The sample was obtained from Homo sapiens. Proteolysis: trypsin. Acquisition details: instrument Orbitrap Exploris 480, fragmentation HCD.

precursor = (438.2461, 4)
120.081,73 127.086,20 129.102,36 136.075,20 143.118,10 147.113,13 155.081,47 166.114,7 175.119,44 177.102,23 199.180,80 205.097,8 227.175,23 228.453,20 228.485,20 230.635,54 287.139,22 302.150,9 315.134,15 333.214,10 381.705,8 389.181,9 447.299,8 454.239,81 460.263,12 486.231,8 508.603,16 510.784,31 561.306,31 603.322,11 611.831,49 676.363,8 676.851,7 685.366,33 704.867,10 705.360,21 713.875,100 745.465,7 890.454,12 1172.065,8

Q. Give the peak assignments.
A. imm(F) = 120.081 | PG-CO internal = 127.086 | PG internal = 155.081 | y_2 2+ = 166.114 | y_1 = 175.119 | GF-CO internal = 177.102 | a_2 = 199.180 | GF internal = 205.097 | b_2 = 227.175 | y_3 2+ = 230.635 | PGF internal = 302.150 | y_13 4+ = 381.705 | y_7 2+ = 454.239 | y_3 = 460.263 | y_13 3+ = 508.603 | y_8 2+ = 510.784 | y_9 2+ = 561.306 | y_10-NH3 2+ = 603.322 | y_10 2+ = 611.831 | y_11-H2O 2+ = 676.363 | y_11-NH3 2+ = 676.851 | y_11 2+ = 685.366 | y_12-H2O 2+ = 704.867 | y_12-NH3 2+ = 705.360 | y_12 2+ = 713.875 | y_7-NH3 = 890.454

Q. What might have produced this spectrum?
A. LLPGFTTLGFKDERR
Confidence: 0.99